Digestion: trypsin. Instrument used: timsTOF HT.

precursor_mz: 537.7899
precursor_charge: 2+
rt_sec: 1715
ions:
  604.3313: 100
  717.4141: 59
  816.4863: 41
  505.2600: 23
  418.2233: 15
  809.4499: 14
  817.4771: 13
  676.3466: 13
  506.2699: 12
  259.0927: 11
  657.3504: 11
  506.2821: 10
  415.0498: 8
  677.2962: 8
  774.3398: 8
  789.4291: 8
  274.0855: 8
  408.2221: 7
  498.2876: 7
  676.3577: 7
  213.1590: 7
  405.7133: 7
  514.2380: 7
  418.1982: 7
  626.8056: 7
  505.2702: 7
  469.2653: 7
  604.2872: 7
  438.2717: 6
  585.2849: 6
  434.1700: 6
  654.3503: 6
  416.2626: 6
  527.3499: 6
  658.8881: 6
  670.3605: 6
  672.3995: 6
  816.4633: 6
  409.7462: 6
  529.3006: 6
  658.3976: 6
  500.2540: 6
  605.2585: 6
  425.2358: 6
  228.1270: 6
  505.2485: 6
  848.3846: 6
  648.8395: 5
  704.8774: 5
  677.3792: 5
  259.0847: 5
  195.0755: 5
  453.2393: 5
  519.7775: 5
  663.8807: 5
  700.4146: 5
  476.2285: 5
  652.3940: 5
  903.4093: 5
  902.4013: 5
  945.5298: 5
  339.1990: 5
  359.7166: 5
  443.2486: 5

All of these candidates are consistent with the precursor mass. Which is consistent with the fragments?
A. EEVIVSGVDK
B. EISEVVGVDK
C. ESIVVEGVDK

The answer is A. Compare the matched b and y ions: 8 for A, 3 for B and 3 for C.

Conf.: almost certain
Peaks accounted for: 418.2233 = y4, 505.2600 = y5, 604.3313 = y6, 717.4141 = y7, 816.4863 = y8, 945.5298 = y9, 259.0927 = b2, 657.3504 = b6, 453.2393 = b4-H2O, 213.1590 = VI internal